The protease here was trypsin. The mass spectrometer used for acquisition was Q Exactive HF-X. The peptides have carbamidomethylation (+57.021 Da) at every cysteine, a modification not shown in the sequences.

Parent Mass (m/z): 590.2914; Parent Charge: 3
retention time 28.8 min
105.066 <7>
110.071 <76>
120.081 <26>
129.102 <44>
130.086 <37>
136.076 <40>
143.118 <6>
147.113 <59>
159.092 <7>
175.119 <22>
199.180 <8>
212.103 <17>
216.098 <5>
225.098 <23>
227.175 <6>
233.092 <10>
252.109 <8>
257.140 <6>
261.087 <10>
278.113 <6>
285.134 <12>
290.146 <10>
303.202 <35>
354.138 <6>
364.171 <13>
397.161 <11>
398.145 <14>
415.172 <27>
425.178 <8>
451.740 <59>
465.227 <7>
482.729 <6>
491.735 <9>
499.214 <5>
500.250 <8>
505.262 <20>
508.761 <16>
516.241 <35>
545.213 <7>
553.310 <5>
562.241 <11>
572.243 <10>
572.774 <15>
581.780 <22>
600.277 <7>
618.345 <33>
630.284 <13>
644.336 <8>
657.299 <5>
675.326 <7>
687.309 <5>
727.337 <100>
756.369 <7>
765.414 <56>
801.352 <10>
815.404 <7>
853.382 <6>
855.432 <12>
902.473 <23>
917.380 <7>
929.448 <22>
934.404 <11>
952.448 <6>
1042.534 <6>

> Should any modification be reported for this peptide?
No, nothing to report.

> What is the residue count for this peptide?
Residues: 15.

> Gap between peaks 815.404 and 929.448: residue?
Taking the difference yields 114.044, in agreement with asparagine (N), residue mass 114.043.

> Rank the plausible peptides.
KHSTVFDNLPNPEDR
Certainty: 99%

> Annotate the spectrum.
y1 = 175.119, y2 = 290.146, y4 = 516.241, y5 = 630.284, y6 = 727.337, y6²⁺ = 364.171, b5 = 553.310, b7 = 815.404, b8 = 929.448, b8²⁺ = 465.227, b9 = 1042.534, y4-NH3 = 499.214, Imm-H = 110.071, Imm-F = 120.081

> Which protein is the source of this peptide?
Serotransferrin (TF, Q29443, Bos taurus), residues 229 to 243.

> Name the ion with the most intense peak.
Ion y6 is the peak at m/z 727.337: the last 6 residues (PNPEDR), charge 1+.

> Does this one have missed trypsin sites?
Cleavage did not occur after K1; the total is 1.

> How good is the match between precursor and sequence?
Against the calculated m/z of 590.2919, the error is -0.9 ppm.